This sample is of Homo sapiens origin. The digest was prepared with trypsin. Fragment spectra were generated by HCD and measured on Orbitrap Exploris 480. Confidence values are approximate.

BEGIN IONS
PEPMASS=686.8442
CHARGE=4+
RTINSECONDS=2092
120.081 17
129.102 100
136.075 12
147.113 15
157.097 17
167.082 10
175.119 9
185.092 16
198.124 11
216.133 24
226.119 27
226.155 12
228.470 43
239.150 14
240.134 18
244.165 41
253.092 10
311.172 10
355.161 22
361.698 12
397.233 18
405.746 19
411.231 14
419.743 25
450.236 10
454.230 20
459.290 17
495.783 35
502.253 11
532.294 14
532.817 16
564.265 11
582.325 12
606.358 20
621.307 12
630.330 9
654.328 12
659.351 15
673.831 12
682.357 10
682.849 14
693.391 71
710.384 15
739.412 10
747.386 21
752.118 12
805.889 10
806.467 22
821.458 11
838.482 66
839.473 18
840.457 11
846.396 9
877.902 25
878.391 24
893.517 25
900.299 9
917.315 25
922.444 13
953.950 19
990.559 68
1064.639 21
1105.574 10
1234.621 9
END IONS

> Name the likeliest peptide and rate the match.
KQKPQEVPQENGM(ox)EDPSISFSKPK (prob. 99%)

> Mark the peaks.
147.113 y1 | 244.165 y2 | 459.290 y4 | 606.358 y5 | 693.391 y6 | 806.467 y7 | 893.517 y8 | 990.559 y9 | 495.783 y9^2 | 1105.574 y10 | 1234.621 y11 | 953.950 y17^2 | 739.412 b6 | 838.482 b7 | 419.743 b7^2 | 532.294 b9^2 | 682.357 b12^2 | 877.902 b15^2 | 129.102 y1-H2O | 226.155 y2-H2O | 239.150 b2-H2O | 240.134 b2-NH3 | 120.081 b2-H2O^2 | 361.698 b6-NH3^2 | 821.458 b7-NH3 | 411.231 b7-NH3^2 | 673.831 b12-NH3^2 | 157.097 int PS-CO | 167.082 int PS-H2O | 185.092 int PS | 198.124 int PQ-CO | 216.133 int SK | 226.119 int PQ | 355.161 int PQE | 450.236 int SFSK | 454.230 int PQEV